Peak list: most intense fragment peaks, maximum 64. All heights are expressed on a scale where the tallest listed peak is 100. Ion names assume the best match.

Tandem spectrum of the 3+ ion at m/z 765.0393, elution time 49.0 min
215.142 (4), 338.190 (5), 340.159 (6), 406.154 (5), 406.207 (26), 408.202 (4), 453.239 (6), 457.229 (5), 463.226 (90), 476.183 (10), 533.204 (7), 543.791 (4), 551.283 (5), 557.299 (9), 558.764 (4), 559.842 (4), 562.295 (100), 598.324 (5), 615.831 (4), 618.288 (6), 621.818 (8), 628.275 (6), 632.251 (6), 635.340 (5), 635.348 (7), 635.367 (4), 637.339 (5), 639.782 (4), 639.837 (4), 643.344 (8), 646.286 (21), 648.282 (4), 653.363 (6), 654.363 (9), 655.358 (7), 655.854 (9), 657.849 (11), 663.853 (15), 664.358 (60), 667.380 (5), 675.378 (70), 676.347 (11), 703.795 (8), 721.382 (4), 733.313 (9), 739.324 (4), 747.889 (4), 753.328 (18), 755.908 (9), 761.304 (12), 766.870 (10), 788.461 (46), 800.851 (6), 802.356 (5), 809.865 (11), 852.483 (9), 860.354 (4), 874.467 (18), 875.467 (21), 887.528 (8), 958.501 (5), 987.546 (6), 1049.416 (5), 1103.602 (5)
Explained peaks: 406.207 -> y_4 | 463.226 -> y_5 +G | 562.295 -> y_6 +V | 675.378 -> y_7 +L | 338.190 -> y_7^2 | 788.461 -> y_8 +I | 887.528 -> y_9 +V | 476.183 -> b_5 | 533.204 -> b_6 +G | 646.286 -> b_7 +L | 733.313 -> b_8 +S | 1049.416 -> b_11 +NSD | 557.299 -> y_11-H2O^2 | 628.275 -> b_7-H2O | 618.288 -> a_7 | 457.229 -> internal IDEV
First choice: AMSDAGLSNSDIDEVILVGGSSR
Estimated confidence: near certain
Modified residues: none | Elemental formula: C93H157N27O38S | Calculated monoisotopic mass: 2292.0904 Da | Bonds covered: 11 of 22 | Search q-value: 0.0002 | Protein: Chaperone protein DnaK (dnaK, A0A076IPJ1) | Measured neutral mass: 2292.096 Da

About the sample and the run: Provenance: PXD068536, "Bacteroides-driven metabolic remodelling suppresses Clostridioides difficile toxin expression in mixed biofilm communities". The sample derives from Phocaeicola dorei CL02T00C15. Recorded for this sample: strain: CL02T00C15; medium: SAB+ broth. Proteins were digested with trypsin. Instrument of acquisition: timsTOF Pro.